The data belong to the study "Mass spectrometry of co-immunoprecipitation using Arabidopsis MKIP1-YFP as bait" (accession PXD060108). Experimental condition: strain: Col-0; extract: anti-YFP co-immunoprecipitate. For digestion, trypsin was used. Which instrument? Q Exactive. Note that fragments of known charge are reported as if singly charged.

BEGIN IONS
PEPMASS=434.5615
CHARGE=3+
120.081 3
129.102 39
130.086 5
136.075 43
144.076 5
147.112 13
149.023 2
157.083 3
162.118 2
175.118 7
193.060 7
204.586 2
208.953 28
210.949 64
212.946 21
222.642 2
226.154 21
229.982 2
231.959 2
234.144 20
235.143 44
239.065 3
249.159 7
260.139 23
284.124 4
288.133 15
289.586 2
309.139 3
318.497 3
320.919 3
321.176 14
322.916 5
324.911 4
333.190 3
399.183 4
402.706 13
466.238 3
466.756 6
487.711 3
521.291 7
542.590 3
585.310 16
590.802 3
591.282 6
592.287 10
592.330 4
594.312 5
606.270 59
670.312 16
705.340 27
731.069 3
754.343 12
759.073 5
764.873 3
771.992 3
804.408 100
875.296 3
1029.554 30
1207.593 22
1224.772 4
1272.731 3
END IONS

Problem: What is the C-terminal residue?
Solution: It is lysine (K).

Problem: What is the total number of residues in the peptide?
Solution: Peptide length = 13 residues.

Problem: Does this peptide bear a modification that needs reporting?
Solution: Nope.

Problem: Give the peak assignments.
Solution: 147.11 y1 +K, 234.14 y2 +S, 321.18 y3 +S, 521.29 y5 +SI, 592.33 y6 +A, 804.41 y8 +PD, 402.71 y8^2+, 466.76 y9^2+ +K, 1029.55 y10 +P, 594.31 y12^2+ +GT, 129.10 y1-H2O, 130.09 y1-NH3, 585.31 y12-H2O^2+, 144.08 a2, 284.12 internal-PDA

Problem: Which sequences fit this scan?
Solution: NGTPKPDASISSK (99%)

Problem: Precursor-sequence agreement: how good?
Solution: The calculated m/z equals 434.5614; accordingly, the error equals +0.3 ppm.

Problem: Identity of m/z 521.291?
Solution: m/z: 521.291 | Ion: y5 | Description: the last 5 residues (SISSK), charge 1+